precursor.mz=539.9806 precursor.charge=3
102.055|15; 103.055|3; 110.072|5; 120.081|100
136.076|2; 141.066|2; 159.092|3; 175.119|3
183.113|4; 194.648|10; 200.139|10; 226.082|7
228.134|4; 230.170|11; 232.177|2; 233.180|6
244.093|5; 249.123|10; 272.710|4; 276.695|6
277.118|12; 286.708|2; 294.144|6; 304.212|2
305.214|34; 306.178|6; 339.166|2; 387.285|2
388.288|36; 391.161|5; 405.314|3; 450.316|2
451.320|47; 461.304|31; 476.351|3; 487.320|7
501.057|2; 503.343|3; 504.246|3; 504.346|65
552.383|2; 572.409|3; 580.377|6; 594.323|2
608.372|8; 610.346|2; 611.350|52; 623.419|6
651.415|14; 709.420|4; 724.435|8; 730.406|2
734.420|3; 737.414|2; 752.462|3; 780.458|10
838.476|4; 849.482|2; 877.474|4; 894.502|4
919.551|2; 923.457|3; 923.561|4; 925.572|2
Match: AK(tmtpro)FENLC(cam)K(tmtpro) [99%]
Chemical formula: C60[13C]14H122N14[15N]4O19S; Calculated mass: 1616.9205 Da; Mass error: -0.4 ppm; Bonds covered: 6 of 7; Neutral mass: 1616.920 Da
Fragment annotation: 102.055 -> imm E | 120.081 -> imm F | 200.139 -> int NL-CO | 226.082 -> int EN-H2O | 228.134 -> int NL | 244.093 -> int EN | 249.123 -> int FE-CO | 277.118 -> int FE | 305.214 -> cleaved tag | 306.178 -> y2^2 | 391.161 -> int FEN | 451.320 -> y1 | 476.351 -> a2 | 487.320 -> b2-NH3 | 504.246 -> int FENL | 504.346 -> b2 | 552.383 -> int K(tmtpro)F-CO | 580.377 -> int K(tmtpro)F | 594.323 -> y2-NH3 | 611.350 -> y2 | 623.419 -> a3 | 651.415 -> b3 | 709.420 -> int K(tmtpro)FE | 724.435 -> y3 | 752.462 -> a4 | 780.458 -> b4 | 838.476 -> y4 | 877.474 -> b5-NH3 | 894.502 -> b5

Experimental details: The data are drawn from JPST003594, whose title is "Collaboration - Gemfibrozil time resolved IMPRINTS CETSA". The sample analysed here came from Homo sapiens. Sample conditions: strain: PC3; fraction: 12. Proteins were subjected to digestion with trypsin. Data were collected with HCD fragmentation on Q Exactive.